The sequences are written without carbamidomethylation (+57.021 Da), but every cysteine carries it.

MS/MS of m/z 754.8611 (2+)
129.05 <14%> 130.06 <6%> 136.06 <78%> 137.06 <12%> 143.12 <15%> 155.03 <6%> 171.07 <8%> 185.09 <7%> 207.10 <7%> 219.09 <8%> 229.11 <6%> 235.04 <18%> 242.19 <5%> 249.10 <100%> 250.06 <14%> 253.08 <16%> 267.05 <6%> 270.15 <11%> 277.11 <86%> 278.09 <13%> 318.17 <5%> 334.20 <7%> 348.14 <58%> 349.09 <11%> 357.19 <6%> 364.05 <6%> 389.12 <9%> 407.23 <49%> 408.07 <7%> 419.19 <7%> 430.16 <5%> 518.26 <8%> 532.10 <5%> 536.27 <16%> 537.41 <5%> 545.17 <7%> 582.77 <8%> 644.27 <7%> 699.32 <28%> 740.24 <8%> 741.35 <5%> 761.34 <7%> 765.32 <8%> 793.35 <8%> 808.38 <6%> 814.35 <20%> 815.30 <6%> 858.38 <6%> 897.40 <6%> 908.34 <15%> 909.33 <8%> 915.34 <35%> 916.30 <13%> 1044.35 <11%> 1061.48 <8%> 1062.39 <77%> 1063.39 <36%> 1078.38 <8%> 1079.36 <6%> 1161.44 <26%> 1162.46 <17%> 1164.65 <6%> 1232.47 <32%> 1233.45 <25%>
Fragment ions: imm(Y) at 136.06; y1 at 155.03; a2 at 249.10; y2-NH3 at 253.08; y2 at 270.15; b2 at 277.11; b3 at 348.14; y3-H2O at 389.12; y3 at 407.23; y3 isotope at 408.07; a4 at 419.19; b4-NH3 at 430.16; y4-H2O at 518.26; y4 at 536.27; y4 isotope at 537.41; y5 at 699.32; b7-NH3 at 793.35; y6 at 814.35; y6 isotope at 815.30; y7-H2O at 897.40; y7 at 915.34; y7 isotope at 916.30; y8-H2O at 1044.35; y8 at 1062.39; y8 isotope at 1063.39; y9 at 1161.44; y9 isotope at 1162.46; y10 at 1232.47; y10 isotope at 1233.45
Candidates:
1. LYAVFTDYEHDK[Label:13C(6)15N(2)]: near certain, 99%
Modifications: a heavy SILAC label on K12
Chemical formula: C64[13C]6H97N13[15N]2O22
Calculated monoisotopic mass: 1507.7075 Da
Matched intensity: 73%
Bond coverage: 10 of 11
Source protein: Polyribonucleotide nucleotidyltransferase 1, mitochondrial (PNPT1, Q8TCS8)
Taxon: Homo sapiens

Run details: The sample was obtained from Homo sapiens. Recorded on Orbitrap Fusion. Fragment masses are of low resolution, good to about 0.5 m/z.